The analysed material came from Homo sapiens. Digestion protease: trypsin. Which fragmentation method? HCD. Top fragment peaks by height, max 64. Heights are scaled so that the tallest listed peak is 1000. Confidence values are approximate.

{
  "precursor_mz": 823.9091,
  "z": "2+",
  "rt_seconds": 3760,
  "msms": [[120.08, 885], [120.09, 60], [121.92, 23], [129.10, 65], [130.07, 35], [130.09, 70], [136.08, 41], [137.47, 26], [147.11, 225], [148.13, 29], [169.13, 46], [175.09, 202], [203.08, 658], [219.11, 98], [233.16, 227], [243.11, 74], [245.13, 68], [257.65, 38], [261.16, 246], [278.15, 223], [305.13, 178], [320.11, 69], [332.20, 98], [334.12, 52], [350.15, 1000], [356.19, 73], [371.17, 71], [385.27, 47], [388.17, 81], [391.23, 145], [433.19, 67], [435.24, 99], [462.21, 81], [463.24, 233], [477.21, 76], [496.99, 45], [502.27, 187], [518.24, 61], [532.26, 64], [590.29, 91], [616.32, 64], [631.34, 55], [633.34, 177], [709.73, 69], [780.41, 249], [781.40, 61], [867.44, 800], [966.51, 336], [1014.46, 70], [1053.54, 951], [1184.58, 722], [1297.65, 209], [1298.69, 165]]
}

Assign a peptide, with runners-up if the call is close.
MAFLMSVSFNQLMK (prob. 99%)

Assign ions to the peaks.
147.11 [y1], 278.15 [y2], 391.23 [y3], 633.34 [y5], 780.41 [y6], 867.44 [y7], 966.51 [y8], 1053.54 [y9], 1184.58 [y10], 1297.65 [y11], 203.08 [b2], 350.15 [b3], 463.24 [b4], 129.10 [y1-H2O], 130.09 [y1-NH3], 502.27 [y4-NH3], 616.32 [y5-NH3], 175.09 [a2], 435.24 [a4], 219.11 [internal AF], 233.16 [internal FL-CO], 243.11 [internal NQ], 245.13 [internal LM], 261.16 [internal FL], 332.20 [internal AFL], 356.19 [internal NQL], 477.21 [internal SFNQ], 120.08 [immonium F]

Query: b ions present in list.
b2, b3 and b4.